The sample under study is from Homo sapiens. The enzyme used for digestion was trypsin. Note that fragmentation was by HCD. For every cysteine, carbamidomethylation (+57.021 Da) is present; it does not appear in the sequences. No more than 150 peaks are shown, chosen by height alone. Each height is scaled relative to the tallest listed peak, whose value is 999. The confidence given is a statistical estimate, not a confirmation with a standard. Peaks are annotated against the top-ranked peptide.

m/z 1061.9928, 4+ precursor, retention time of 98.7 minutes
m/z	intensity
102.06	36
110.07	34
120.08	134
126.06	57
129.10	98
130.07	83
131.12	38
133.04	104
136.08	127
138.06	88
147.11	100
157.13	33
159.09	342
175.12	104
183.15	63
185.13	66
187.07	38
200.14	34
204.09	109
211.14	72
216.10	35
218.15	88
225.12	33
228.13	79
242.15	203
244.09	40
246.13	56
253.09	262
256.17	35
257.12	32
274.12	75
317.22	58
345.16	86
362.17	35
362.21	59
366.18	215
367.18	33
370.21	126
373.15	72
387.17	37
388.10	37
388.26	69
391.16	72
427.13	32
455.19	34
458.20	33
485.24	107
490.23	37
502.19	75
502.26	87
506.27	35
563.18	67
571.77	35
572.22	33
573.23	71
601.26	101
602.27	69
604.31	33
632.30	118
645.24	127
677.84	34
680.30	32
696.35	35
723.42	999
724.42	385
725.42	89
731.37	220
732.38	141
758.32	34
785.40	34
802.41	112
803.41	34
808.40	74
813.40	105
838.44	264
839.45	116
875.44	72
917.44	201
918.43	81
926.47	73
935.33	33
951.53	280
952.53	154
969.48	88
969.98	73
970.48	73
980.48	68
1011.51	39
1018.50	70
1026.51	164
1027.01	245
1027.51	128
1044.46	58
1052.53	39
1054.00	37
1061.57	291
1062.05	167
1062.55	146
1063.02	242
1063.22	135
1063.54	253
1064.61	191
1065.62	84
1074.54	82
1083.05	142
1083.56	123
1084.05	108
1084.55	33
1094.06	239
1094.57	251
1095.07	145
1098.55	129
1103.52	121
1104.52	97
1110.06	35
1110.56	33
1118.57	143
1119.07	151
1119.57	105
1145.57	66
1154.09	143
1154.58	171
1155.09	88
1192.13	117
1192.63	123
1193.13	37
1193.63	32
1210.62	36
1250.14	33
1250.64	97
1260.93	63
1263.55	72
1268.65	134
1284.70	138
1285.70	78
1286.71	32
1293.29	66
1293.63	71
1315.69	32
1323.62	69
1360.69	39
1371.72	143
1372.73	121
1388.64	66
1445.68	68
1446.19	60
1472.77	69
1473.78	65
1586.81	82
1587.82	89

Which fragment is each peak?
147.11 y_1 +K, 218.15 y_2 +A, 317.22 y_3 +V, 388.26 y_4 +A, 723.42 y_7 +PHT, 362.21 y_7 2+, 838.44 y_8 +D, 951.53 y_9 +L, 1064.61 y_10 +I, 1284.70 y_12 +GY, 1371.72 y_13 +S, 1472.77 y_14 +T, 1586.81 y_15 +N, 875.44 y_16 2+ +Y, 969.48 y_18 2+ +ST, 1026.51 y_19 2+ +N, 1083.05 y_20 2+ +I, 1118.57 y_21 2+ +A, 1154.09 y_22 2+ +A, 1210.62 y_23 2+ +L, 242.15 b_2 +LQ, 370.21 b_3 +Q, 485.24 b_4 +D, 632.30 b_5 +F, 731.37 b_6 +V, 802.41 b_7 +A, 917.44 b_8 +D, 1103.52 b_9 +W, 1263.55 b_10 +C, 129.10 y_1-H2O, 200.14 y_2-H2O, 1074.54 y_20-NH3 2+, 1110.06 y_21-NH3 2+, 1145.57 y_22-NH3 2+, 225.12 b_2-NH3, 604.31 a_5, 157.13 int. LA-CO, 185.13 int. LA, 187.07 int. AD, 216.10 int. NT, 228.13 int. IN, 244.09 int. QD, 246.13 int. CL-CO, 256.17 int. LAA, 257.12 int. QQ, 274.12 int. CL, 345.16 int. CLA, 362.17 int. DFV, 373.15 int. ADW, 391.16 int. QDF, 490.23 int. QDFV, 506.27 int. PHTAV, 102.06 imm E, 110.07 imm H, 120.08 imm F, 133.04 imm C(cam), 136.08 imm Y, 159.09 imm W, 724.42 y_7 M+1, 725.42 y_7 M+2, 732.38 b_6 M+1, 803.41 b_7 M+1, 839.45 y_8 M+1, 918.43 b_8 M+1, 952.53 y_9 M+1, 969.98 y_18 2+ M+1, 970.48 y_18 2+ M+2, 1027.01 y_19 2+ M+1, 1027.51 y_19 2+ M+2, 1065.62 y_10 M+1, 1104.52 b_9 M+1, 1110.56 y_21-NH3 2+ M+1, 1119.07 y_21 2+ M+1, 1119.57 y_21 2+ M+2, 1154.58 y_22 2+ M+1, 1155.09 y_22 2+ M+2, 1285.70 y_12 M+1, 1286.71 y_12 M+2, 1372.73 y_13 M+1, 1473.78 y_14 M+1, 1587.82 y_15 M+1

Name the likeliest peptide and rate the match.
LQQDFVADWCSEGECLAAINSTYNTSGYILDPHTAVAK - 99%

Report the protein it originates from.
Threonine synthase-like 1 (THNSL1, Q8IYQ7), residues 610 to 647.

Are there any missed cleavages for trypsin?
Zero missed sites.

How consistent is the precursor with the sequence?
Theoretical m/z = 1061.9939, thus error = -1.1 ppm.

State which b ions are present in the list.
b2, b3, b4, b5, b6, b7, b8, b9 and b10.